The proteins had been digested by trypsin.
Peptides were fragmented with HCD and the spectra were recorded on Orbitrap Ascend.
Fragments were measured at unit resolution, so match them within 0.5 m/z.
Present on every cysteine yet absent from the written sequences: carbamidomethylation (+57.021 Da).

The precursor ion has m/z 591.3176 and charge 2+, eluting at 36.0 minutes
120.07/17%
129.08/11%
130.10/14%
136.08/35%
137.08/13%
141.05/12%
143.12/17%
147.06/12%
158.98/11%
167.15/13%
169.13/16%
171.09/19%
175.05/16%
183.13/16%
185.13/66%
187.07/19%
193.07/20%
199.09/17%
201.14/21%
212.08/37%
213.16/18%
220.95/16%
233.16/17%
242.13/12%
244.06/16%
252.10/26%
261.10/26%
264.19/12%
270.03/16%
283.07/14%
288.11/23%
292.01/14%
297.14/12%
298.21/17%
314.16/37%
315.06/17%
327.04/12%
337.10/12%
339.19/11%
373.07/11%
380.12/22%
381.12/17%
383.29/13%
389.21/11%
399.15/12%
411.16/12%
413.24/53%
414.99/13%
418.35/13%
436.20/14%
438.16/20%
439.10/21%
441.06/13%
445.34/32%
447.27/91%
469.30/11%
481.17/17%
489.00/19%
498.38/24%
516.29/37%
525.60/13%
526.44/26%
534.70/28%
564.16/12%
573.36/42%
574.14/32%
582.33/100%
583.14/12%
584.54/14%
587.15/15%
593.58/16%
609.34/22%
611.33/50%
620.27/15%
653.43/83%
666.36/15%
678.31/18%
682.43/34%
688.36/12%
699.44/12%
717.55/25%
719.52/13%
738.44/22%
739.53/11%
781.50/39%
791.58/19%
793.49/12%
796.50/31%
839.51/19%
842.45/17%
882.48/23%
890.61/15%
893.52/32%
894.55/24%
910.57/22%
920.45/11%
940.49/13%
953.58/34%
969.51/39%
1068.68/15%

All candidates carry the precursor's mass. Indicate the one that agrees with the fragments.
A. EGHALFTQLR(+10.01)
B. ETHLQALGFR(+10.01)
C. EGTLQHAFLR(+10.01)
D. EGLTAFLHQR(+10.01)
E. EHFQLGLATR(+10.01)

EGTLQHAFLR(+10.01), labeled C. Count the b and y ions that match: 5 for A, 7 for B, 14 for C, 6 for D and 4 for E.

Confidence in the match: 99%
Peak assignments: imm F at 120.07 | y1-H2O at 167.15 | b2-H2O at 169.13 | y1 at 185.13 | b2 at 187.07 | b3 at 288.11 | y2 at 298.21 | b4-H2O at 383.29 | y3 at 445.34 | y4-H2O or y8++ at 498.38 | y4 at 516.29 | p-H2O++ at 582.33 | y5 at 653.43 | b6 at 666.36 | y6 at 781.50 | y7 at 894.55